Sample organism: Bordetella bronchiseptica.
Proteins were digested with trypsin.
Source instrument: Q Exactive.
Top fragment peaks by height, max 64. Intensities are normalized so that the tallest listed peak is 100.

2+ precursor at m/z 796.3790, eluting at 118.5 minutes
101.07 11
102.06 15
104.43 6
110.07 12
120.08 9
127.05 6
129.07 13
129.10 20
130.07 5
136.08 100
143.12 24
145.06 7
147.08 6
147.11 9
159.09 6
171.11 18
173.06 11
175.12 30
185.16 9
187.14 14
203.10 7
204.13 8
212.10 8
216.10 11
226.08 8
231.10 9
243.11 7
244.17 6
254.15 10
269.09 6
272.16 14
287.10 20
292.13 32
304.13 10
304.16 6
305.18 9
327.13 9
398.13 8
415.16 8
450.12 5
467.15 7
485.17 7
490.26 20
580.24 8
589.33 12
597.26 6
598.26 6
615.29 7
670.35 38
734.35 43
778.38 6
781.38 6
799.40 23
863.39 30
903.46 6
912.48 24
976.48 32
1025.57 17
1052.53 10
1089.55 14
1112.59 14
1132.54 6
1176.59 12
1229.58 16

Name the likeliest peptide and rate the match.
AGYAPNDWQVGQTGK
Probability correct: 0.99

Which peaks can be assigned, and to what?
147.11 -> y1, 204.13 -> y2, 305.18 -> y3, 490.26 -> y5, 589.33 -> y6, 903.46 -> y8, 1132.54 -> y10, 1229.58 -> y11, 615.29 -> y11 2+, 129.07 -> b2, 292.13 -> b3, 129.10 -> y1-H2O, 101.07 -> a2, 327.13 -> internal PND, 136.08 -> immonium Y, 159.09 -> immonium W
Apparently also in the isolation window: DGNQSLIEPM(+15.99)SVER, 2+, precursor 795.88. Ions: 173.06 -> b2, 175.12 -> y1, 287.10 -> b3, 304.16 -> y2, 415.16 -> b4, 734.35 -> y6, 863.39 -> y7, 976.48 -> y8, 1176.59 -> y10